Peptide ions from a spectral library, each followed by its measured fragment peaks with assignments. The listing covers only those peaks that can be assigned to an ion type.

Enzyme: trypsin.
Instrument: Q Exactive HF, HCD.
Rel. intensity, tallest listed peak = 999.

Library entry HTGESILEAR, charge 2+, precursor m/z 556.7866
```
110.0717 , 999 [immonium H];
112.0873 , 16 [immonium R-NH3];
158.0928 , 30 [y1-NH3+];
175.1193 , 114 [y1+];
211.1191 , 70 [a2+];
229.1300 , 22 [y2-NH3+];
239.1140 , 264 [b2+];
243.1349 , 16 [internal-LE];
246.1561 , 205 [y2+];
375.1983 , 21 [y3+];
488.2835 , 40 [y4+];
512.2106 , 17 [b5+];
547.7834 , 413 [parent-H2O++];
601.3677 , 29 [y5+];
688.3993 , 90 [y6+];
738.3806 , 21 [b7+];
817.4427 , 34 [y7+];
849.4095 , 32 [b8-H2O+];
867.4178 , 21 [b8+];
874.4625 , 426 [y8+];
957.5043 , 33 [y9-H2O+];
975.5112 , 393 [y9+]
```
Certainty: firm

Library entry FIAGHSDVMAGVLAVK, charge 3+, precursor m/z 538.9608
```
104.0527 , 100 [immonium M];
110.0710 , 215 [immonium H];
120.0804 , 999 [immonium F];
129.1017 , 205 [y1-H2O+];
130.0857 , 148 [y1-NH3+];
143.1172 , 88 [internal-AV-CO];
147.1121 , 211 [y1+];
157.0963 , 26 [internal-GV];
157.1328 , 52 [internal-IA-CO];
167.0918 , 22 [internal-GH-CO];
171.1118 , 26 [internal-AV];
185.1275 , 25 [internal-IA];
195.0866 , 47 [internal-GH];
225.0969 , 32 [internal-HS];
228.1331 , 33 [internal-AGV];
233.1636 , 526 [a2+];
242.1484 , 29 [internal-IAG];
246.1797 , 130 [y2+];
261.1581 , 69 [b2+];
266.1235 , 93 [internal-AGH];
270.1798 , 57 [internal-GVL];
284.1952 , 24 [internal-VLA];
317.2166 , 130 [y3+];
340.1231 , 22 [internal-HSD];
341.2163 , 100 [internal-AGVL];
353.1541 , 37 [internal-AGHS];
397.1443 , 33 [internal-GHSD];
430.3003 , 125 [y4+];
498.2775 , 25 [a5+];
526.2743 , 25 [b5+];
529.3667 , 38 [y5+];
586.3891 , 211 [y6+];
613.8297 , 72 [y12++];
642.3395 , 29 [y13++];
657.4261 , 249 [y7+];
668.8519 , 36 [y14-H2O++];
677.8580 , 63 [y14++];
728.3318 , 121 [b7+];
734.4009 , 24 [y15++];
788.4661 , 103 [y8+];
799.4090 , 58 [a8+];
827.4041 , 197 [b8+];
887.5330 , 28 [y9+];
958.4347 , 31 [b9+];
1002.5642 , 65 [y10+];
1086.4956 , 28 [b11+];
1089.5914 , 107 [y11+]
```
Certainty: firm

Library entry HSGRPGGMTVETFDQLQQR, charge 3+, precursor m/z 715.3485
```
101.0712 , 37 [immonium Q];
102.0553 , 42 [immonium E];
110.0714 , 999 [immonium H];
120.0808 , 196 [immonium F];
155.0810 , 38 [internal-PG];
158.0924 , 66 [y1-NH3+];
175.1186 , 194 [y1+];
197.1034 , 53 [a2+];
221.1283 , 43 [internal-TF-CO];
225.0977 , 172 [b2+];
242.1498 , 60 [internal-QL];
249.1227 , 36 [internal-TF];
303.1773 , 110 [y2+];
390.6808 , 44 [b8++];
431.2365 , 141 [y3+];
432.2001 , 165 [b9-H2O++];
432.6958 , 40 [b9-NH3++];
438.2214 , 44 [b4+];
441.2046 , 331 [b9++];
467.7358 , 46 [y7++];
481.7335 , 124 [b10-H2O++];
490.7388 , 156 [b10++];
544.3197 , 150 [y4+];
546.2545 , 110 [b11-H2O++];
555.2602 , 306 [b11++];
596.7780 , 157 [b12-H2O++];
605.7841 , 102 [b12++];
655.3509 , 44 [y5-NH3+];
670.3167 , 37 [b13-H2O++];
672.3787 , 343 [y5+];
709.3427 , 121 [parent-H2O+++];
709.6768 , 278 [parent-NH3+++];
736.8320 , 46 [b14++];
737.3304 , 65 [b14++ isotope];
787.4041 , 387 [y6+];
800.8630 , 43 [b15++];
863.3900 , 90 [b9-H2O+];
881.4040 , 78 [b9+];
917.4402 , 42 [y7-NH3+];
934.4694 , 243 [y7+];
952.4693 , 85 [a10+];
960.4680 , 130 [y17++];
960.9746 , 184 [y17++ isotope];
980.4672 , 79 [b10+];
994.9783 , 58 [y18-H2O++];
995.4791 , 98 [y18-NH3++];
1003.9856 , 393 [y18++];
1035.5195 , 370 [y8+];
1109.5094 , 115 [b11+];
1146.5559 , 48 [y9-H2O+];
1164.5615 , 252 [y9+];
1192.5392 , 68 [b12-H2O+];
1210.5508 , 42 [b12+]
```
Certainty: firm

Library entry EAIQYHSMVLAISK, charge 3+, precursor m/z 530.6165
```
101.0710 , 257 [immonium Q];
102.0549 , 209 [a1+];
110.0712 , 542 [immonium H];
129.1019 , 832 [y1-H2O+];
130.0858 , 417 [y1-NH3+];
136.0751 , 733 [immonium Y];
147.1123 , 556 [y1+];
157.1330 , 208 [internal-AI-CO];
173.0915 , 382 [a2+];
183.0759 , 270 [b2-H2O+];
185.1273 , 98 [internal-AI];
201.0862 , 167 [b2+];
201.1224 , 154 [y4-NH3++];
216.1337 , 236 [y2-H2O+];
225.0973 , 84 [internal-HS];
234.1436 , 999 [y2+];
242.1488 , 264 [internal-IQ];
273.1332 , 185 [internal-YH-CO];
284.1958 , 91 [internal-VLA];
296.1592 , 148 [b3-H2O+];
301.1277 , 393 [internal-YH];
313.1854 , 83 [internal-AIQ];
347.2266 , 331 [y3+];
418.2641 , 388 [y4+];
424.2173 , 87 [b4-H2O+];
484.2716 , 94 [y9-H2O++];
493.2756 , 523 [y9++];
565.8024 , 82 [y10-H2O++];
574.8080 , 239 [y10++];
612.4054 , 122 [y6-H2O+];
629.8311 , 306 [y11-H2O++];
630.3253 , 790 [y11-NH3++];
630.4126 , 119 [y6+];
638.8325 , 94 [y11++];
639.3348 , 117 [y11++ isotope];
761.4537 , 156 [y7+];
848.4884 , 542 [y8+];
942.4077 , 122 [b8-H2O+];
985.5432 , 214 [y9+];
1148.6056 , 89 [y10+]
```
Certainty: firm

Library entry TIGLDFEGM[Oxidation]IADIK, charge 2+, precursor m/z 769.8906
```
102.0547 , 11 [immonium E];
120.0804 , 99 [immonium F];
129.1018 , 95 [y1-H2O+];
130.0857 , 60 [y1-NH3+];
143.1172 , 160 [internal-IG-CO];
147.1120 , 103 [y1+];
171.1119 , 47 [internal-IG];
187.1432 , 999 [a2+];
197.1272 , 17 [b2-H2O+];
201.1223 , 27 [internal-LD-CO];
215.1380 , 183 [b2+];
229.1169 , 14 [internal-LD];
235.1066 , 49 [internal-DF-CO];
249.1225 , 13 [internal-FE-CO];
254.1489 , 24 [b3-H2O+];
260.1955 , 120 [y2+];
263.1013 , 12 [internal-DF];
272.1589 , 236 [b3+];
277.1167 , 20 [internal-FE];
286.1382 , 59 [internal-GLD];
300.1534 , 12 [internal-IAD];
334.1372 , 12 [internal-FEG];
375.2212 , 53 [y3+];
399.2218 , 16 [internal-IGLD];
433.2062 , 14 [internal-GLDF];
446.2585 , 73 [y4+];
447.1893 , 11 [internal-EGM[Oxidation]I];
449.1647 , 15 [internal-DFEG];
482.2597 , 17 [b5-H2O+];
500.2693 , 13 [b5+];
559.3424 , 41 [y5+];
699.4000 , 64 [y7-CH4SO+];
706.3753 , 11 [y6+];
763.3983 , 97 [y7+];
815.3879 , 11 [b8-H2O+];
828.4428 , 44 [y8-CH4SO+];
874.4289 , 17 [y8-H2O+];
892.4396 , 75 [y8+];
975.5106 , 50 [y9-CH4SO+];
1039.5081 , 74 [y9+];
1090.5367 , 89 [y10-CH4SO+];
1154.5347 , 89 [y10+];
1260.6410 , 122 [y12-CH4SO+];
1267.6162 , 13 [y11+];
1324.6387 , 100 [y12+]
```
Certainty: firm